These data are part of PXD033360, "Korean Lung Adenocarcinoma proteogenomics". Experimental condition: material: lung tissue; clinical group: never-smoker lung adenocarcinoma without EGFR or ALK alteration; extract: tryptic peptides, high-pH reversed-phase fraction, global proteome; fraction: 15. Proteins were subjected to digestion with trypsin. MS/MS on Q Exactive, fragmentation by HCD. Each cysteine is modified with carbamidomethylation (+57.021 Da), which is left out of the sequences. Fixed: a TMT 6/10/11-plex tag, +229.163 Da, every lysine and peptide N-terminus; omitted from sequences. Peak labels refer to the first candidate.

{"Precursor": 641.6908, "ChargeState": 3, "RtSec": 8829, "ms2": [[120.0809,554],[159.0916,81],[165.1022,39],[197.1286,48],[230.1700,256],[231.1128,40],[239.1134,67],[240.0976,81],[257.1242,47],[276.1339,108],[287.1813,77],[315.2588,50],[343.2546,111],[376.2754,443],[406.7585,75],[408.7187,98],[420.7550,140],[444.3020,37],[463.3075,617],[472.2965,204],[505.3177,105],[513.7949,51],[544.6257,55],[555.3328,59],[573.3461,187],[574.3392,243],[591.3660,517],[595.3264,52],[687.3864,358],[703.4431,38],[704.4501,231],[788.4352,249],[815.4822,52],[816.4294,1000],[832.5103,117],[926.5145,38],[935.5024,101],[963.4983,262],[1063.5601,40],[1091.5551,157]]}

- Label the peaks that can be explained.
  376.2754: y1
463.3075: y2
591.3660: y3
704.4501: y4
832.5103: y5
343.2546: b1
472.2965: b2
573.3461: b3
687.3864: b4
816.4294: b5
963.4983: b6
1091.5551: b7
574.3392: y3-NH3
287.1813: y3-H2O++
815.4822: y5-NH3
555.3328: b3-H2O
315.2588: a1
444.3020: a2
788.4352: a5
935.5024: a6
1063.5601: a7
257.1242: internal QQ
276.1339: internal FQ
120.0809: imm. F
230.1700: cleaved tag

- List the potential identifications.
  LETNEFQQLQSK
Confidence in the match: 0.99

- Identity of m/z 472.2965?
  m/z 472.2965: b2, the first 2 residues (LE), charge 1+.

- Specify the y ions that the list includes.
  y1, y2, y3, y4 and y5.

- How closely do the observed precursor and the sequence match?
  The m/z calculates to 641.6911, so the error is -0.5 ppm.

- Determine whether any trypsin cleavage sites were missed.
  No, none.